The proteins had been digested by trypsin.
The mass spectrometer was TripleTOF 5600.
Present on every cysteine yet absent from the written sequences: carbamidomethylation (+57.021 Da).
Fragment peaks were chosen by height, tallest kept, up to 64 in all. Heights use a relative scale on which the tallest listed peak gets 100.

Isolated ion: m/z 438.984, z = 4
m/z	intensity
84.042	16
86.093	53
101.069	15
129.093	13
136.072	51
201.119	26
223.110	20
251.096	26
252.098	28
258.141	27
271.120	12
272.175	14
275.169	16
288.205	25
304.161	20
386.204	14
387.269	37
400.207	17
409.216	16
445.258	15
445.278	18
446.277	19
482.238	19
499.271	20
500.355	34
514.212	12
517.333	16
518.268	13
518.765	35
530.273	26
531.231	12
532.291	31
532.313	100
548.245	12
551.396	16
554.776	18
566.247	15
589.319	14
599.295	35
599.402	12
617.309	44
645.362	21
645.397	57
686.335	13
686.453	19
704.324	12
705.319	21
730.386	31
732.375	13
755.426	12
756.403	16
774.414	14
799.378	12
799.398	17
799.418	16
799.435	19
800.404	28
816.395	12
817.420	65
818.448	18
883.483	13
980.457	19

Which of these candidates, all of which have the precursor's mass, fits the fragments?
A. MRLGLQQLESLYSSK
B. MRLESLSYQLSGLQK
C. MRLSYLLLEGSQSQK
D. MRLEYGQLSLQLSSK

Option B, MRLESLSYQLSGLQK. b and y ions matched in the spectrum: 1 for A, 11 for B, 2 for C and 2 for D.

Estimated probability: 99%
Assignments: 201.119 = b3++; 258.141 = y2-NH3; 271.120 = b2-NH3; 275.169 = y2; 386.204 = internal QLSG; 400.207 = b7-H2O++; 409.216 = b7++; 445.278 = y4; 482.238 = b8-NH3++; 530.273 = b4; 532.313 = y5; 554.776 = b9++; 599.295 = b5-H2O; 617.309 = b5; 645.397 = y6; 730.386 = b6; 755.426 = y7-H2O; 799.418 = b7-H2O; 800.404 = b7-NH3; 817.420 = b7